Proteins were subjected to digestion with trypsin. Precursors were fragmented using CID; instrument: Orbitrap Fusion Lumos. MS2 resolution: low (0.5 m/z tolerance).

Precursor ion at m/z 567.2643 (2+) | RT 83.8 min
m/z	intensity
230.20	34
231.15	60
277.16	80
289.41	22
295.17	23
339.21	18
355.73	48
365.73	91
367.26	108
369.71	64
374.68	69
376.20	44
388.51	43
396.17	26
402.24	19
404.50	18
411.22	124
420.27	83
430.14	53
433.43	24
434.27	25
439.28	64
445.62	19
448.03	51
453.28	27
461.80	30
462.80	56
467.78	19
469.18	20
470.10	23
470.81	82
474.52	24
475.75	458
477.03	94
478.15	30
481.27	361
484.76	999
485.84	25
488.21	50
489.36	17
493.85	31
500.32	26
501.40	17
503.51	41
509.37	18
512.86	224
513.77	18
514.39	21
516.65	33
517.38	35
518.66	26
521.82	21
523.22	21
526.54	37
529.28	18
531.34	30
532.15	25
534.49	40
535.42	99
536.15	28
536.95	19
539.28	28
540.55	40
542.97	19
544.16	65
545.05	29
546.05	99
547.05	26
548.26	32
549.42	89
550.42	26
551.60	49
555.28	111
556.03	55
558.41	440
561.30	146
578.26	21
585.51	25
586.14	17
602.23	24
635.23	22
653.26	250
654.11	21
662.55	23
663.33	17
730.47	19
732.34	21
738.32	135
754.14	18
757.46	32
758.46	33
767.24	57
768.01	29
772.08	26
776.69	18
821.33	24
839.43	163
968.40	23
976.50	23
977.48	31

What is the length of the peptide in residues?
Residue count: 7.

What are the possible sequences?
1) (+229.16)-HNPC(+57.02)TEF (very high)

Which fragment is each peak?
484.76 b6^2, 475.75 b6-H2O^2, 558.41 p-H2O^2, 481.27 b2, 653.26 y5, 839.43 b5, 561.30 b3-NH3, 738.32 b4, 367.26 b1, 420.27 b5^2, 277.16 y2-H2O, 767.24 y6, 453.28 a2, 396.17 y3, 968.40 b6, 295.17 y2, 635.23 y5-H2O, 654.11 y5+i, 578.26 b3

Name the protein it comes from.
Cytochrome P450 (Cyp2c55, F1LM03), residues 274 to 280.

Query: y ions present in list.
y2, y3, y5 and y6.